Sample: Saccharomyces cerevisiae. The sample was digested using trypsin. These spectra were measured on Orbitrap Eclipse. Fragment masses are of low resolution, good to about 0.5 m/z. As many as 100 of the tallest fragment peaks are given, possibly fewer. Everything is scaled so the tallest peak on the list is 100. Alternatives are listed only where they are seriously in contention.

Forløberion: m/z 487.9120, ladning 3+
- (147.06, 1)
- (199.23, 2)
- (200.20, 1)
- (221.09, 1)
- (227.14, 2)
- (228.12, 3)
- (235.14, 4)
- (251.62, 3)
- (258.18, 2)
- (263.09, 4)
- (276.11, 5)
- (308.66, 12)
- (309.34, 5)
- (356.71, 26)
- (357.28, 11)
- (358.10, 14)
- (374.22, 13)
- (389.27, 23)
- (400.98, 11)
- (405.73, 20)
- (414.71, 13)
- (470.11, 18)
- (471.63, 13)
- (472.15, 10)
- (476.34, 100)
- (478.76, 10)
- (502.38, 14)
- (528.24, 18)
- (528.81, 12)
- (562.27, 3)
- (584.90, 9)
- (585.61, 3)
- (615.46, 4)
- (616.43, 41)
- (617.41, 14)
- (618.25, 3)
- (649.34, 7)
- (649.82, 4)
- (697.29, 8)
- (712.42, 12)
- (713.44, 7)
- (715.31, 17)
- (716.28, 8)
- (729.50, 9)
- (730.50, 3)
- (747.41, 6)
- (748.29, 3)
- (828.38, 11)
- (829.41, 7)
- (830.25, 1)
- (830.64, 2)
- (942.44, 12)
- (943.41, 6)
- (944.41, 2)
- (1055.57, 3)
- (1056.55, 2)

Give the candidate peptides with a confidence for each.
  EDSHYTLNLIEK (confidence 99%)

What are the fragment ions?
235.14 -> b4++; 251.62 -> y4++; 276.11 -> y2; 308.66 -> y5++; 358.10 -> b6-H2O++; 389.27 -> y3; 414.71 -> b7-H2O++; 502.38 -> y4; 528.24 -> b9-H2O++; 584.90 -> b10-H2O++; 616.43 -> y5; 617.41 -> y5 isotope; 649.34 -> b11-H2O++; 712.42 -> y6-NH3; 713.44 -> y6-NH3 isotope; 715.31 -> b6-H2O; 716.28 -> b6-H2O isotope; 729.50 -> y6; 730.50 -> y6 isotope; 828.38 -> b7-H2O; 829.41 -> b7-H2O isotope; 942.44 -> b8-H2O; 1055.57 -> b9-H2O

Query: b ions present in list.
b4.